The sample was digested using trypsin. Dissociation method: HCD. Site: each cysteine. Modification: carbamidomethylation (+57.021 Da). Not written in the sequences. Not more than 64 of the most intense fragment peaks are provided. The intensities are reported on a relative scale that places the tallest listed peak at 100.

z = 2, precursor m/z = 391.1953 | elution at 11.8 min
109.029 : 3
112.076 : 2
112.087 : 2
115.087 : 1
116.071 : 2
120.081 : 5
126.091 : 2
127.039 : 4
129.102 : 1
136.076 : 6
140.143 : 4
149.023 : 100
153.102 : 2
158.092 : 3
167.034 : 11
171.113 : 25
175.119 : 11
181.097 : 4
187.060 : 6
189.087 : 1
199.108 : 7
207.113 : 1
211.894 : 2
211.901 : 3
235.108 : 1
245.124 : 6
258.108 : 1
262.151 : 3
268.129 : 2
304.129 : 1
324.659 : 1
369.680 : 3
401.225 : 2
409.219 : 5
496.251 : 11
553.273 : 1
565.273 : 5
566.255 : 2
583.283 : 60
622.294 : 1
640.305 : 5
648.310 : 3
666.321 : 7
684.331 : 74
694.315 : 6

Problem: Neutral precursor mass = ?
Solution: 780.376 Da, i.e. (m/z − 1.00728) × 2.

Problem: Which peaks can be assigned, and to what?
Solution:
175.119  y(1) +R
262.151  y(2) +S
409.219  y(3) +F
496.251  y(4) +S
583.283  y(5) +S
684.331  y(6) +T
199.108  b(2) +PT
158.092  y(1)-17
245.124  y(2)-17
565.273  y(5)-18
566.255  y(5)-17
666.321  y(6)-18
181.097  b(2)-18
268.129  b(3)-18
171.113  a(2)
189.087  internal-TS
207.113  internal-SF-28
235.108  internal-SF
112.087  imm R-17
120.081  imm F

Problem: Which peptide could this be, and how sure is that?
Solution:
1. PTSSFSR (confidence 0.99)